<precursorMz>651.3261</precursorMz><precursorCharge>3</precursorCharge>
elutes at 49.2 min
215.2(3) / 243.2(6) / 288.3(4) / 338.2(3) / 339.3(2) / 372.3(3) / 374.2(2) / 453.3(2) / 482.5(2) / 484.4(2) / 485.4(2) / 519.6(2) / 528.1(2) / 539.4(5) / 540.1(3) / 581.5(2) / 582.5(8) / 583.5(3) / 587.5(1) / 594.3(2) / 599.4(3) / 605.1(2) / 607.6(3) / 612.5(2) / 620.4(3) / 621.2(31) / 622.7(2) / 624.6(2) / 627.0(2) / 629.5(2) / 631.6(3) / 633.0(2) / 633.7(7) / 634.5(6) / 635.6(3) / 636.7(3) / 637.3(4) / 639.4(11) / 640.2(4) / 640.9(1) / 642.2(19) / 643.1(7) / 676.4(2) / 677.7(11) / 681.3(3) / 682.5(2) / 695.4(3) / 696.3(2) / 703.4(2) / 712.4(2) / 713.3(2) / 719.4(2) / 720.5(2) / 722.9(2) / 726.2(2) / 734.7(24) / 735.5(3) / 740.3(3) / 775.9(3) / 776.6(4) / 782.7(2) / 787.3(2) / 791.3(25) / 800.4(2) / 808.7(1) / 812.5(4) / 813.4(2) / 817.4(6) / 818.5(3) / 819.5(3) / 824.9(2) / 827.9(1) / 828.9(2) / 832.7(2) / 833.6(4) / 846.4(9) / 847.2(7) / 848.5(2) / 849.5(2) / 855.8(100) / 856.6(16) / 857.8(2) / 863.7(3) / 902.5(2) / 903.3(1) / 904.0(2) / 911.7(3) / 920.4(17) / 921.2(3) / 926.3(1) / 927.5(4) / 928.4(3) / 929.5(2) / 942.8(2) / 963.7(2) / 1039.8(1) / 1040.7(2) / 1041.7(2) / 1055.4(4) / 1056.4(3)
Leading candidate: IEELNLYNDSSEKELR
P(correct): 0.99
Competing matches: none close
Modifications: none | Chemical formula: C83H134N22O32 | Monoisotopic mass: 1950.9535 Da | Observed mass: 1950.956 Da | Residues the ladder does not order: N8-D9, S10-E14, L15-R16
Peak labels:
  288.3 y2 +LR
  848.5 y7
  539.4 y9^2 +ND
  621.2 y10^2 +Y
  677.7 y11^2 +L
  734.7 y12^2 +N
  791.3 y13^2 +L
  855.8 y14^2 +E
  920.4 y15^2 +E
  243.2 b2 +IE
  372.3 b3 +E
  599.4 b5 +LN
  846.4 y14-18^2
  215.2 a2

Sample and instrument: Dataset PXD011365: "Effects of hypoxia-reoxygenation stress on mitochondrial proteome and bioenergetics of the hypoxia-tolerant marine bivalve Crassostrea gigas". Organism(s): Magallana gigas. The sample: material: gill mitochondria. Enzyme: trypsin. Dissociation method: CID. The fragment scans are low resolution (about ±0.5 m/z).